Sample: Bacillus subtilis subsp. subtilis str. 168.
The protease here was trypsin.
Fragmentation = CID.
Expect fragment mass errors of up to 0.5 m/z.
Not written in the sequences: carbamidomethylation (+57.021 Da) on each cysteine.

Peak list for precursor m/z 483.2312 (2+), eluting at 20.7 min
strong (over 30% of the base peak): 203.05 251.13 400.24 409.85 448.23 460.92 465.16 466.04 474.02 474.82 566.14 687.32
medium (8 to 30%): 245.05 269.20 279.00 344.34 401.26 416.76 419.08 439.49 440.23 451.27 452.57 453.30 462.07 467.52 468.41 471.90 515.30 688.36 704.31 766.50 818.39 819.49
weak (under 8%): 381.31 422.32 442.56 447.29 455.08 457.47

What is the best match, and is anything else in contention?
{"FMGDDPRK": 0.95}

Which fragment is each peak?
400.24 [y(3)]; 515.30 [y(4)]; 687.32 [y(6)]; 344.34 [y(6)++]; 818.39 [y(7)]; 409.85 [y(7)++]; 279.00 [b(2)]; 451.27 [b(4)]; 566.14 [b(5)]; 251.13 [a(2)]; 474.02 [precursor-H2O++]; 401.26 [y(3) M+1]; 688.36 [y(6) M+1]

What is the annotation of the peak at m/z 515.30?
The peak at m/z 515.30 is y(4): the last 4 residues (DPRK), charge 1+.

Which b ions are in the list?
b2, b4 and b5.

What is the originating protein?
Succinate dehydrogenase flavoprotein subunit (sdhA, P08065), residues 335 to 342.

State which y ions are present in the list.
y3, y4, y6 and y7.